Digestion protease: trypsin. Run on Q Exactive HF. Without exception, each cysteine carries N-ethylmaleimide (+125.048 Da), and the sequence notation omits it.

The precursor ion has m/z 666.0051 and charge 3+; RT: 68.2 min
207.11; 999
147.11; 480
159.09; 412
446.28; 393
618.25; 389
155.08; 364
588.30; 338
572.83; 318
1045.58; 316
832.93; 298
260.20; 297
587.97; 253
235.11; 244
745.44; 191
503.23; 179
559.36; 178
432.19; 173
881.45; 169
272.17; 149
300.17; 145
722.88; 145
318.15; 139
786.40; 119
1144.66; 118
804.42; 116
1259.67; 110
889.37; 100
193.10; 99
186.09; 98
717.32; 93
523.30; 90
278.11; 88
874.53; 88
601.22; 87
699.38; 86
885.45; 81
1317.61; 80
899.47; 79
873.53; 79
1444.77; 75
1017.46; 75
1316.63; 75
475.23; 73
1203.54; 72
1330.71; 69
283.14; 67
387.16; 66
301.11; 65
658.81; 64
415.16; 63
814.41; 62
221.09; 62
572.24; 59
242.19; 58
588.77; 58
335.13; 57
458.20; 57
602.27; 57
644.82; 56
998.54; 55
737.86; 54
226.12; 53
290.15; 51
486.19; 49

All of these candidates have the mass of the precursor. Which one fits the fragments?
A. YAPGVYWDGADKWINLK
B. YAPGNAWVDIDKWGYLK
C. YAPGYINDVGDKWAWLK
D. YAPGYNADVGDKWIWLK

Candidate D. Count of matched b and y ions: 6 for A, 7 for B, 9 for C and 18 for D.

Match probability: 99%
Fragment assignments: {"a2": 207.11, "y1": 147.11, "imm W": 159.09, "y3": 446.28, "internal PGYNAD": 618.25, "internal PG": 155.08, "y15+++ iso1": 588.30, "y9++": 572.83, "y8": 1045.58, "y14++": 832.93, "y2": 260.20, "y15+++": 587.97, "b2": 235.11, "y5": 745.44, "internal PGYNA": 503.23, "y4": 559.36, "internal PGYN": 432.19, "y15++": 881.45, "internal WI-CO": 272.17, "internal WI": 300.17, "y12++": 722.88, "internal PGY": 318.15, "y9": 1144.66, "y13++": 804.42, "y10": 1259.67, "internal GY-CO": 193.10, "internal NA": 186.09, "y8++": 523.30, "internal YN": 278.11, "y6 iso1": 874.53, "y6": 873.53, "y12": 1444.77, "y11": 1330.71, "internal NAD": 301.11, "internal GY": 221.09, "y2-H2O": 242.19, "internal GYN": 335.13, "internal APG": 226.12}